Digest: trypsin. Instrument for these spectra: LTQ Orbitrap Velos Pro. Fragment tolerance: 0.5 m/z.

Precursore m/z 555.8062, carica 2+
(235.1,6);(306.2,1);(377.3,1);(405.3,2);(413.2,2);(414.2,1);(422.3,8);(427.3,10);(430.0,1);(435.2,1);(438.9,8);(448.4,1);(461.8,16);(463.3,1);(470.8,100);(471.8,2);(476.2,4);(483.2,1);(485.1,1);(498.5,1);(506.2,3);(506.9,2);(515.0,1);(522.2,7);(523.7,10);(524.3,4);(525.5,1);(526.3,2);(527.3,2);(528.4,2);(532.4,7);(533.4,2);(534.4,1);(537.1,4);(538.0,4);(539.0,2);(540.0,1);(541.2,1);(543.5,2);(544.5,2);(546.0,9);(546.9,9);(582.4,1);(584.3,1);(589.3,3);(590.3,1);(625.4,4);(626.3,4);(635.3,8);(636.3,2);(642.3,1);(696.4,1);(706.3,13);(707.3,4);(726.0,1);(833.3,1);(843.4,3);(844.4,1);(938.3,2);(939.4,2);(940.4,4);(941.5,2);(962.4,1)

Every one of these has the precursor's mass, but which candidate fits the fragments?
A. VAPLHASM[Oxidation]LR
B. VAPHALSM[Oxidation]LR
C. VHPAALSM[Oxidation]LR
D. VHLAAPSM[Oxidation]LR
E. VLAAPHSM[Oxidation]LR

Pick B, VAPHALSM[Oxidation]LR. Series b and y, matched ions: 8 for A, 12 for B, 8 for C, 4 for D and 5 for E.

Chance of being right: 0.99
Fragment matches: 522.2 [y4]; 635.3 [y5]; 706.3 [y6]; 843.4 [y7]; 422.3 [y7^2]; 940.4 [y8]; 470.8 [y8^2]; 506.2 [y9^2]; 405.3 [b4]; 476.2 [b5]; 589.3 [b6]; 413.2 [y7-H2O^2]; 461.8 [y8-H2O^2]; 590.3 [b6 iso1]; 636.3 [y5 iso1]; 707.3 [y6 iso1]; 844.4 [y7 iso1]; 941.5 [y8 iso1]